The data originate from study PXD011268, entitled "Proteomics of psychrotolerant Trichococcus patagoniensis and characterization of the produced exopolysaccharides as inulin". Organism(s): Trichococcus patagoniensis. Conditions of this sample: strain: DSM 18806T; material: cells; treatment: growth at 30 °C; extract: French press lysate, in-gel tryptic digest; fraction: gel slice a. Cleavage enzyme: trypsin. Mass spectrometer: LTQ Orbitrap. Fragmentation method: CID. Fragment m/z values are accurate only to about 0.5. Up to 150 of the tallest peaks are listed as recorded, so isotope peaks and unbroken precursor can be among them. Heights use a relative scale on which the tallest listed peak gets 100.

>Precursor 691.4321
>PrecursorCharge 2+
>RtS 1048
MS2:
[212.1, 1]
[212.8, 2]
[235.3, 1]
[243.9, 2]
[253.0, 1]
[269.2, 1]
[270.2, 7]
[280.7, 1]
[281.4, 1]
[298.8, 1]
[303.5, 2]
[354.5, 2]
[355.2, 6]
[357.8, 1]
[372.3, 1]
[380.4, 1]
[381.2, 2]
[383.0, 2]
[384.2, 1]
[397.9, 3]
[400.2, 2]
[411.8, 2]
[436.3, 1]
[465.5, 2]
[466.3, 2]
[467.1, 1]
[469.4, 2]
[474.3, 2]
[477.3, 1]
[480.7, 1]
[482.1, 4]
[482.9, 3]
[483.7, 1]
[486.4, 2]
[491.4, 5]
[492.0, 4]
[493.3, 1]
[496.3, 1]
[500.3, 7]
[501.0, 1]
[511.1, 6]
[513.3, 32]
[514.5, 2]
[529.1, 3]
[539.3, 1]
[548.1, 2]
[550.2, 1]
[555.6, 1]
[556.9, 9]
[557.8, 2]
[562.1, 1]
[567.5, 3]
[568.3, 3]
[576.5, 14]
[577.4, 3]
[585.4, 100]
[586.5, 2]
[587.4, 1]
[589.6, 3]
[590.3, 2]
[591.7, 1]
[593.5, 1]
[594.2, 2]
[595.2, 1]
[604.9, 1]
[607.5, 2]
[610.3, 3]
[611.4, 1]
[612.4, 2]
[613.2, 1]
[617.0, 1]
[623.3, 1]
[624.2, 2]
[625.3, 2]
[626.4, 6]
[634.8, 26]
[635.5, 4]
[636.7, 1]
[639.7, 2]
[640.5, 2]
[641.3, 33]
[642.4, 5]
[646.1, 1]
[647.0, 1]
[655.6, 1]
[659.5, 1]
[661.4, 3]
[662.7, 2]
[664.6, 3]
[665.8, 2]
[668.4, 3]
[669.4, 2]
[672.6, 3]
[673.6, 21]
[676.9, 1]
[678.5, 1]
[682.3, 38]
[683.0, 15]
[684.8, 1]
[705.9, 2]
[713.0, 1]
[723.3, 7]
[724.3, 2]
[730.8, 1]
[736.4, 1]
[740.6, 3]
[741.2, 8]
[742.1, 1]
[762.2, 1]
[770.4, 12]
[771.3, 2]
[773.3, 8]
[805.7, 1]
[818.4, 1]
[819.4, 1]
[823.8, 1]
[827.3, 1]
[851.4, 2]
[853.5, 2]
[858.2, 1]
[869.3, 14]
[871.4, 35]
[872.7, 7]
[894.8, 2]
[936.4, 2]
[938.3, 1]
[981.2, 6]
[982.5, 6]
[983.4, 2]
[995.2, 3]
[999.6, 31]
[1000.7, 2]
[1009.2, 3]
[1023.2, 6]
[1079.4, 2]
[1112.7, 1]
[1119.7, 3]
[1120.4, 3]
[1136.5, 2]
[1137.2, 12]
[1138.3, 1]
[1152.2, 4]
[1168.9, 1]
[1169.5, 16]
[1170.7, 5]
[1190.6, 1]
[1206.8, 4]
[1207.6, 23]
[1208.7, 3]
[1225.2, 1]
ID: IVGLQTEKPLKR
Conf.: secure
Molecular formula: C62H112N18O17
Calculated mass: 1380.8453 Da
Precursor error: +3.2 ppm
Explained intensity: 57%
Cleavages seen: 9 of 11
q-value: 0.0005
From protein: Formate acetyltransferase (C8U37_10680, A0A2T5IM95)
Protein positions: 90-101
Protein's organism: Trichococcus patagoniensis
Observed mass: 1380.850 Da
Fragment matches: 585.4 y10++ | 682.3 precursor-H2O++ | 871.4 y7 | 641.3 y5 | 513.3 y4 | 999.6 y8 | 634.8 y11++ | 1207.6 b11 | 1169.5 y10 | 869.3 b8 | 770.4 y6 | 556.9 y9++ | 741.2 b7 | 723.3 b7-H2O | 270.2 b3 | 355.2 a4 | 1170.7 y10 isotope | 642.4 y5 isotope | 1208.7 b11 isotope | 594.2 b6-H2O | 1000.7 y8 isotope | 771.3 y6 isotope | 742.1 b7 isotope